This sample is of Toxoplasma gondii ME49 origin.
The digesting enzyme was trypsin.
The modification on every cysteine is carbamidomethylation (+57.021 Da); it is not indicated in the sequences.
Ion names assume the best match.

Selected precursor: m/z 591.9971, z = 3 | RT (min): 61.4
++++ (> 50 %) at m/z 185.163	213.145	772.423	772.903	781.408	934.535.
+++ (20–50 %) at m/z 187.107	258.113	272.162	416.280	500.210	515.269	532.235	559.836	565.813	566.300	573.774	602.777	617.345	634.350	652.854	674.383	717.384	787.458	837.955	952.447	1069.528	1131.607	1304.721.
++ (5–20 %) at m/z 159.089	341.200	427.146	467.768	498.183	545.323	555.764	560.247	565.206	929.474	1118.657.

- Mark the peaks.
  y5	674.383
y6 +I	787.458
y7 +F	934.535
y7^2+	467.768
y9 +AI	1118.657
y9^2+	559.836
y10^2+ +D	617.345
y11 +A	1304.721
y12^2+ +E	717.384
y13^2+ +Q	781.408
y14^2+ +L	837.955
y13-NH3^2+	772.903
a2	185.163

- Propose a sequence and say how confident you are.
  VLQEADAIFIEEIRK
Match probability: 99%